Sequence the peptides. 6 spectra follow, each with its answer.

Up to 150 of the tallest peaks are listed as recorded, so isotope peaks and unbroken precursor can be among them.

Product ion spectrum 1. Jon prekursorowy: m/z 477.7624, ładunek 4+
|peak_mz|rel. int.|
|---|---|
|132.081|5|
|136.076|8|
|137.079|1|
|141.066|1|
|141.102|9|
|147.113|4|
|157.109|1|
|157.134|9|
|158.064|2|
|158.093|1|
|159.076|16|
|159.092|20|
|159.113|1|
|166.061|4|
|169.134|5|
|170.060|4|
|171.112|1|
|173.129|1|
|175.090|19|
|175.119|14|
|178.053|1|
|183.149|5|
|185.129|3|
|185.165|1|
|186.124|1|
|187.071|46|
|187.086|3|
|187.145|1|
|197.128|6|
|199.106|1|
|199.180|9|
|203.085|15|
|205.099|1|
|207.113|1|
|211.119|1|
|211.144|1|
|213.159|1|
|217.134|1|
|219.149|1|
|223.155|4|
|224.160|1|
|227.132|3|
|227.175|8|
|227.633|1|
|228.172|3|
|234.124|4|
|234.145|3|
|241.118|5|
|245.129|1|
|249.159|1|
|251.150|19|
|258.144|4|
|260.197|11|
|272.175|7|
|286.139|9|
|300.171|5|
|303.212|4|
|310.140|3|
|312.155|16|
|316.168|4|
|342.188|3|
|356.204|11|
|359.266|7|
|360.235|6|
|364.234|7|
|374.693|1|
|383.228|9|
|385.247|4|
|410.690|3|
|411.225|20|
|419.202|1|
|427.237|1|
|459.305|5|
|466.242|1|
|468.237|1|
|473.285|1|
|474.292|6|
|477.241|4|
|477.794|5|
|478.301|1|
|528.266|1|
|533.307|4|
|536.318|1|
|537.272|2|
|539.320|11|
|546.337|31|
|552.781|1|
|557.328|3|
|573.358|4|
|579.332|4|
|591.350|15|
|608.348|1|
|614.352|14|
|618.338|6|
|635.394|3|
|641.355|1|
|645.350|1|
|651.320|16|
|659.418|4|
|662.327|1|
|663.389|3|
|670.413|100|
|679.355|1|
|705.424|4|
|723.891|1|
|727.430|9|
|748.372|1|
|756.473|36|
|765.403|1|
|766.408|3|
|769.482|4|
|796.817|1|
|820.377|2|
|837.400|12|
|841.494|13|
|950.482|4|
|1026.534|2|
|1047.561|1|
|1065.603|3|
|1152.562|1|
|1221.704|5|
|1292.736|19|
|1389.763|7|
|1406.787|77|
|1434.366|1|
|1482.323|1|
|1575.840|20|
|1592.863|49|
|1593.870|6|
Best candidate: MALWNARPPDPLSVGKR
ID confidence: 99%
Other possibilities: nothing close
Calculated monoisotopic mass: 1907.0200 Da
Share of listed intensity explained: 38%
Bond coverage: 13 of 16
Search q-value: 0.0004
Fragment matches:
y1-H2O: 157.109
y1-NH3: 158.093
imm W: 159.092
a2: 175.090
y1: 175.119
b2: 203.085
y2: 303.212
internal PPD: 310.140
b3: 316.168
internal NAR: 342.188
y3: 360.235
y4: 459.305
internal RPPD: 466.242
internal WNAR: 528.266
y10++: 533.307
y5: 546.337
y6: 659.418
y7: 756.473
y10: 1065.603
b10: 1152.562
y11: 1221.704
y12: 1292.736
y13-NH3: 1389.763
y13: 1406.787
y14-NH3: 1575.840
y14: 1592.863
y14 isotope: 1593.870

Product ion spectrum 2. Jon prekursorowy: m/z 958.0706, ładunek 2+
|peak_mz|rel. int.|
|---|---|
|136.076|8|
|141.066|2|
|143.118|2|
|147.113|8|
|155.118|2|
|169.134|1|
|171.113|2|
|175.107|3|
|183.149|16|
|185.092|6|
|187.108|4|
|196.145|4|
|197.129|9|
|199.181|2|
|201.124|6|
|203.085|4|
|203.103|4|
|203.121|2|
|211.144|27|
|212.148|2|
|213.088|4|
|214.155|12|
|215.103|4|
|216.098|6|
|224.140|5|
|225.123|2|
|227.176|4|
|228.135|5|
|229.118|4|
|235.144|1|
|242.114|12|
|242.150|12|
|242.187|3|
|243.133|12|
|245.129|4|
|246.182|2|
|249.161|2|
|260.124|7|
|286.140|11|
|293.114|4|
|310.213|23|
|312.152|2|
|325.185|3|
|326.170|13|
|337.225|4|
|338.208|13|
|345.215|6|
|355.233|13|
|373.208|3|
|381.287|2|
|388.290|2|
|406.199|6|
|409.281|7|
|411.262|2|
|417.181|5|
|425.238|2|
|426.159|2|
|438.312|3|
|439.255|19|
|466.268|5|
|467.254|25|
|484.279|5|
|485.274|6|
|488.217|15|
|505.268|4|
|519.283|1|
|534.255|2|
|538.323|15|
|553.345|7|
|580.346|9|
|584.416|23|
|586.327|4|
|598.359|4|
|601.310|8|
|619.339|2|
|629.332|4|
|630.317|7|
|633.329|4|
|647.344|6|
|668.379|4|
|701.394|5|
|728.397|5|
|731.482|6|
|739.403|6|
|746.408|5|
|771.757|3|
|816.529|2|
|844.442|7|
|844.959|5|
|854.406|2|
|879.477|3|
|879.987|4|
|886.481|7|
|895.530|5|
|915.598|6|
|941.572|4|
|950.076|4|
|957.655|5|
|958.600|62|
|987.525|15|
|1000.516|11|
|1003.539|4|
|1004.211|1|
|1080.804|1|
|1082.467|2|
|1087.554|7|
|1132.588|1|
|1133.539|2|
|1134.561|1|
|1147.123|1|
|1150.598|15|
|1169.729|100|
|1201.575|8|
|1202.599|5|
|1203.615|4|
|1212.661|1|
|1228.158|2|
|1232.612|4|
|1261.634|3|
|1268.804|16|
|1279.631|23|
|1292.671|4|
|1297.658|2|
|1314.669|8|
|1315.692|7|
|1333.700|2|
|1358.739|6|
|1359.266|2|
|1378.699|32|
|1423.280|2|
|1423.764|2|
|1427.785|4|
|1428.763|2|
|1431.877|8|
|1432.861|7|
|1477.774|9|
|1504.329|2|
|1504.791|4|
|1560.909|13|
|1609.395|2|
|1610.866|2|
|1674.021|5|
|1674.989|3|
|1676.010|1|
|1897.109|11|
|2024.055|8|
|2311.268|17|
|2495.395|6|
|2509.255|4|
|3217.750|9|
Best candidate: QLLEYVPDLLFPVLKK
ID confidence: 99%
Other possibilities: nothing close
Calculated monoisotopic mass: 1914.1230 Da
Share of listed intensity explained: 36%
Bond coverage: 10 of 15
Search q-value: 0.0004
Source protein: Uncharacterized protein (NEMVEDRAFT_v1g246737, A7SQB5)
Fragment matches:
imm Y: 136.076
y1: 147.113
a2: 214.155
b2-H2O: 224.140
b2-NH3: 225.123
b2: 242.150
internal PVL: 310.213
internal PDL: 326.170
b3-H2O: 337.225
b3-NH3: 338.208
b3: 355.233
y3: 388.290
internal LEY: 406.199
internal VPDL: 425.238
internal PVLK: 438.312
internal PDLL: 439.255
b4-H2O: 466.268
b4-NH3: 467.254
b4: 484.279
internal LEYV: 505.268
internal LLEY: 519.283
y5: 584.416
internal PDLLF: 586.327
b5-H2O: 629.332
b5-NH3: 630.317
b5: 647.344
b6-H2O: 728.397
y6: 731.482
b6: 746.408
y10: 1169.729
y11: 1268.804
b12: 1428.763
y12: 1431.877
y13: 1560.909
y14: 1674.021

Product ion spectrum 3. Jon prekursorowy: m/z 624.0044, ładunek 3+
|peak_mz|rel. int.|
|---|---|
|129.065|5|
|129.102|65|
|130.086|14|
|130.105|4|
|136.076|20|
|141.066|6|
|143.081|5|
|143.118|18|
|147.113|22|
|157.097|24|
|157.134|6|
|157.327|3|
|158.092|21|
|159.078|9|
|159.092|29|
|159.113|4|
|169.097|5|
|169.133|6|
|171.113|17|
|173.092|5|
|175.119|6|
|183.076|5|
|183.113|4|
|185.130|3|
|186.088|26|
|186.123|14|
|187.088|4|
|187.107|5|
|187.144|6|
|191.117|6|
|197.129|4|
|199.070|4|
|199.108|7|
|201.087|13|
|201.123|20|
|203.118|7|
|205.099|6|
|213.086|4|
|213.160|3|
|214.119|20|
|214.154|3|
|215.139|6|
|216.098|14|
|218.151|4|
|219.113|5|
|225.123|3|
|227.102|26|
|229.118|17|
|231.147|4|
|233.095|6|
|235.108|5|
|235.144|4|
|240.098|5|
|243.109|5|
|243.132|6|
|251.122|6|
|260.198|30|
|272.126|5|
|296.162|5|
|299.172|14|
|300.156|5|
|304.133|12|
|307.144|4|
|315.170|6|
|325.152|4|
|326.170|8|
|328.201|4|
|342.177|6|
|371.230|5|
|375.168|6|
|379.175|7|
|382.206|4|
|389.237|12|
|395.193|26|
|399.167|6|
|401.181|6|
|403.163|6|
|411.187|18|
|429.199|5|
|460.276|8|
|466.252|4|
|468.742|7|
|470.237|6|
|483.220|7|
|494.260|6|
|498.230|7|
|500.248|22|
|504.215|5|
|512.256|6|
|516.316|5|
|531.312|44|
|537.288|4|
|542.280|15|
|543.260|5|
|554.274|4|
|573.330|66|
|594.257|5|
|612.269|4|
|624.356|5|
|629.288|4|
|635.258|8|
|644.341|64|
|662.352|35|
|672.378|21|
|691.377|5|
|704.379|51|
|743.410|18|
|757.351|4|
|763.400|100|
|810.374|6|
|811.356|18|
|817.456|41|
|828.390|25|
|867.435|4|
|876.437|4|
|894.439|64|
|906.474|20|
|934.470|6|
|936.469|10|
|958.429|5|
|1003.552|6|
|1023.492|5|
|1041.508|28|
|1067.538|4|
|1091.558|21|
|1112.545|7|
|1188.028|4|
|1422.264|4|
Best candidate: EALDLPEVSVLMGANLAK
ID confidence: 99%
Other possibilities: nothing close
Calculated monoisotopic mass: 1868.9918 Da
Share of listed intensity explained: 25%
Bond coverage: 10 of 17
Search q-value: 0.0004
Source protein: Glycerol-3-phosphate dehydrogenase [NAD(+)] (NEMVEDRAFT_v1g211642, A7SFV6)
Fragment matches:
y1-H2O: 129.102
y1-NH3: 130.086
y1-H2O isotope: 130.105
y1: 147.113
a2: 173.092
b2-H2O: 183.076
b2: 201.087
y2-NH3: 201.123
y2: 218.151
internal GAN: 243.109
b3-H2O: 296.162
internal ANL: 299.172
internal ALD: 300.156
internal DLP: 326.170
b4-H2O: 411.187
b4: 429.199
y5: 516.316
b5: 542.280
y6: 573.330
y7: 704.379
y8: 817.456
b8: 867.435
b9-H2O: 936.469
y10: 1003.552

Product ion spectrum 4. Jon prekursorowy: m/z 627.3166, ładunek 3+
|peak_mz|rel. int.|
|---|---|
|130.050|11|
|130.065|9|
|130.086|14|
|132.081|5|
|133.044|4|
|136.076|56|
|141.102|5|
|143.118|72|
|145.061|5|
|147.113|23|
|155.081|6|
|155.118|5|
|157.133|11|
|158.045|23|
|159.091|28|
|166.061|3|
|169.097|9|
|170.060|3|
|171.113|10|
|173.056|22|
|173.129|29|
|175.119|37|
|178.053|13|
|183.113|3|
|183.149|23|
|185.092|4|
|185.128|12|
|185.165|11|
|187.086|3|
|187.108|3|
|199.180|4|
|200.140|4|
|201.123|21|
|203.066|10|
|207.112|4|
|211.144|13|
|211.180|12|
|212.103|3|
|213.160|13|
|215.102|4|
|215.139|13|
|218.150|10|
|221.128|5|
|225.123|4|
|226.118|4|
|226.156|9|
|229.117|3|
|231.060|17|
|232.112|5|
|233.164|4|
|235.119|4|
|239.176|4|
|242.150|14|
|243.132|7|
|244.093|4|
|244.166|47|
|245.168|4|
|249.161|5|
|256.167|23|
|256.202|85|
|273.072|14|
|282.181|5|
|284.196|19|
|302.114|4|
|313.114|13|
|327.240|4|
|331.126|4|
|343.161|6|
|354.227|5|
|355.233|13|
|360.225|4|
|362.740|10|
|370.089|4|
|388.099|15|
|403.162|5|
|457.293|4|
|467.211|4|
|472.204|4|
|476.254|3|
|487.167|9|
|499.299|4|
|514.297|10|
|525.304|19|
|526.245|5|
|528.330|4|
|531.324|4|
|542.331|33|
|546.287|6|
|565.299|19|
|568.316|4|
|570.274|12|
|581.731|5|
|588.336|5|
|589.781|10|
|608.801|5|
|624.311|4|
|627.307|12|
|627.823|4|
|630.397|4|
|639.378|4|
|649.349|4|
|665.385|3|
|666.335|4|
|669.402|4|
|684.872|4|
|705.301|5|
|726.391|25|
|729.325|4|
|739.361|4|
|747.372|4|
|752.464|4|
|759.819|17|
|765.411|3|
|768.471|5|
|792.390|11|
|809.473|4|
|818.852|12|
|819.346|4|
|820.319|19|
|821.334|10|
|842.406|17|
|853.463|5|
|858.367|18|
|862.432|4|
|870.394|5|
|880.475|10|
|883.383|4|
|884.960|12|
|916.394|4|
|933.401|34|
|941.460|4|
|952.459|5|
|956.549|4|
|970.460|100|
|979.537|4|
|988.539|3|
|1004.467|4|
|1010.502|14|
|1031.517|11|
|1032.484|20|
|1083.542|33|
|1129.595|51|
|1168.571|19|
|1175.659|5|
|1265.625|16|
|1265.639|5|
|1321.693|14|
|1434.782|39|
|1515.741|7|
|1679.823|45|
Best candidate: VTWDLPHGWDSQTIPK
ID confidence: 90%
Other possibilities: nothing close
Calculated monoisotopic mass: 1878.9264 Da
Share of listed intensity explained: 15%
Bond coverage: 7 of 15
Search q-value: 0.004
Source protein: von Willebrand factor A domain-containing protein 5A (NEMVEDRAFT_v1g92763, A7RTF3)
Fragment matches:
y1-NH3: 130.086
y1: 147.113
imm W: 159.091
a2: 173.129
b2-H2O: 183.113
b2: 201.123
y2-H2O: 226.156
y2: 244.166
y2 isotope: 245.168
y11-H2O++: 624.311
y13++: 747.372
y9: 1031.517
y10: 1168.571
y11: 1265.625
y14: 1679.823

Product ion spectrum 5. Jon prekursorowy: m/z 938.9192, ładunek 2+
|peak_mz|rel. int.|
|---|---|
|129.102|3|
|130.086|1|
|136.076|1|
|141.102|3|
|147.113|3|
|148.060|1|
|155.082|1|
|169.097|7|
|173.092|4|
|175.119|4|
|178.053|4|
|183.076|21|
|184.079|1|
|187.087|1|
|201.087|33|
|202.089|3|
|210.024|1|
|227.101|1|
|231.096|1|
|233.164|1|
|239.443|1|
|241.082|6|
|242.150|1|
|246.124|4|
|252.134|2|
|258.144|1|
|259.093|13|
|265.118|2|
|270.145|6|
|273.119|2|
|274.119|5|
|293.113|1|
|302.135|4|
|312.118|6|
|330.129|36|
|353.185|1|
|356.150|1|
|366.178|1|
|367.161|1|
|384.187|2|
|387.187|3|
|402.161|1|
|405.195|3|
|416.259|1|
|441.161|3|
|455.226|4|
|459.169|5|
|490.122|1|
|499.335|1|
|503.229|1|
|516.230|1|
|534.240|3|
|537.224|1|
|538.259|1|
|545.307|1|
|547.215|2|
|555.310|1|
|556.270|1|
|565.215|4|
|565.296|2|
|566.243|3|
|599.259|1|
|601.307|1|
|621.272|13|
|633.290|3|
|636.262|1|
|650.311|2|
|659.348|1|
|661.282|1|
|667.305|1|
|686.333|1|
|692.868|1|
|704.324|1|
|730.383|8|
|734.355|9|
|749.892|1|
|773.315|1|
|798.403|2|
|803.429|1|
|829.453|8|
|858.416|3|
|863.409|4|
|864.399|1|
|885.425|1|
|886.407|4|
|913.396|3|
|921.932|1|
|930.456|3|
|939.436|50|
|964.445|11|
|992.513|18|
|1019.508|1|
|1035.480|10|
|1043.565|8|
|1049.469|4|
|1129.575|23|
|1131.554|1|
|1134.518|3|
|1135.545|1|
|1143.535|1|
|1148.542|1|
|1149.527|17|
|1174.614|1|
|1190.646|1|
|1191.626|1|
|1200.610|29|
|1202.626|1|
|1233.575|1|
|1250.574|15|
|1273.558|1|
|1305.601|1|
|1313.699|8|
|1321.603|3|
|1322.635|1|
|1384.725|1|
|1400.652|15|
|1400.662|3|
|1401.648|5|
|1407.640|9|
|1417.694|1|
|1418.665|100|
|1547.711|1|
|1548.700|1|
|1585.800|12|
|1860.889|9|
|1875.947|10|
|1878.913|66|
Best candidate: (ac)-SAEEPATNATELSEEEK
ID confidence: 99%
Other possibilities: nothing close
Calculated monoisotopic mass: 1875.8222 Da
Share of listed intensity explained: 51%
Bond coverage: 13 of 16
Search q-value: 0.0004
Source protein: cAMP-regulated phosphoprotein 19 (NEMVEDRAFT_v1g247595, A7SV53)
Fragment matches:
y1-H2O: 129.102
y1-NH3: 130.086
internal PA-CO: 141.102
y1: 147.113
internal PA: 169.097
a2: 173.092
b2-H2O: 183.076
b2-H2O isotope: 184.079
b2: 201.087
b2 isotope: 202.089
internal EP: 227.101
internal TE: 231.096
internal EE-H2O: 241.082
internal PAT-H2O: 252.134
y2-H2O: 258.144
internal EE: 259.093
internal PAT: 270.145
a3: 302.135
b3-H2O: 312.118
b3: 330.129
internal PATN: 384.187
y3-H2O: 387.187
y3: 405.195
b4-H2O: 441.161
internal PATNA: 455.226
b4: 459.169
y4-H2O: 516.230
y4: 534.240
internal PATNAT: 556.270
y5: 621.272
y6: 734.355
b9: 913.396
y8: 964.445
y9: 1035.480
y10: 1149.527
y11: 1250.574
y12: 1321.603
y13-H2O: 1400.652
y13-H2O isotope: 1401.648
y13: 1418.665
y14: 1547.711

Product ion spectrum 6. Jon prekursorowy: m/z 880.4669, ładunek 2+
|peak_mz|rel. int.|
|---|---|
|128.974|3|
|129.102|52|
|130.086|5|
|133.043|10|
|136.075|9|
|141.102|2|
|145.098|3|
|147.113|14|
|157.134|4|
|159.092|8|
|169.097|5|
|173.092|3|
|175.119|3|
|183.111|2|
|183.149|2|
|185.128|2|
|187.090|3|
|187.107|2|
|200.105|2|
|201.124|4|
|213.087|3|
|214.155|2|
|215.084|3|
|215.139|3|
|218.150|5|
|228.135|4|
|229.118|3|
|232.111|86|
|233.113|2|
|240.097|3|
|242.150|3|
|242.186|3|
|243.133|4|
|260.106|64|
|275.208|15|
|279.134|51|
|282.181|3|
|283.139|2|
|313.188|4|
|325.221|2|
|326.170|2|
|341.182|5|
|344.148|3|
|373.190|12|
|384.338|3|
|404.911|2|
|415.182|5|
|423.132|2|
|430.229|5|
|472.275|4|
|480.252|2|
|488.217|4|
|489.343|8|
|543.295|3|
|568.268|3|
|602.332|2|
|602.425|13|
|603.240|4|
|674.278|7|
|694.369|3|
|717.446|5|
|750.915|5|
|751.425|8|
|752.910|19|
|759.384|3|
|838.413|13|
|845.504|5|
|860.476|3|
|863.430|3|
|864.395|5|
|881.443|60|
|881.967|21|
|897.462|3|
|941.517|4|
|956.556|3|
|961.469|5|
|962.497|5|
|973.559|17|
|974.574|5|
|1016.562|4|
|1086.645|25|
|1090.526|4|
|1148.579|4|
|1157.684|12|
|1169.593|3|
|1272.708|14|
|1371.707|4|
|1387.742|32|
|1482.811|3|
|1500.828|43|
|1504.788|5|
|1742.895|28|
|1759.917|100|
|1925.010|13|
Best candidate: C(cam)VIDDAIQQDLTIKK
ID confidence: 99%
Other possibilities: nothing close
Calculated monoisotopic mass: 1758.9186 Da
Share of listed intensity explained: 61%
Bond coverage: 12 of 14
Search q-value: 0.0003
Fragment matches:
y1-H2O: 129.102
y1-NH3: 130.086
a1: 133.043
y1: 147.113
internal AI-CO: 157.134
internal AI: 185.128
internal ID-CO: 201.124
internal IQ-CO: 214.155
internal LT: 215.139
internal ID: 229.118
a2: 232.111
a2 isotope: 233.113
internal IQ: 242.150
internal IK: 242.186
b2: 260.106
y2: 275.208
internal AIQ: 313.188
b3: 373.190
internal IDDA: 415.182
b4: 488.217
y4: 489.343
y5: 602.425
b5: 603.240
b6: 674.278
y12++: 694.369
y6: 717.446
y13++: 750.915
y7: 845.504
y8-NH3: 956.556
y8: 973.559
y9: 1086.645
y10: 1157.684
y11: 1272.708
y12: 1387.742
y13-H2O: 1482.811
y13: 1500.828
precursor: 1759.917

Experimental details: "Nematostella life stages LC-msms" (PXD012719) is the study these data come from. The sample under study is from Nematostella vectensis. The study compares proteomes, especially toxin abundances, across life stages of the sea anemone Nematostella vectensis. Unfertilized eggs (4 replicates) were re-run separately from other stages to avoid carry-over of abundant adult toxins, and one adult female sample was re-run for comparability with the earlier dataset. The peptides result from digestion with trypsin. Instrument for these spectra: Q Exactive. The software merged each recognised isotope cluster into one peak at charge 1.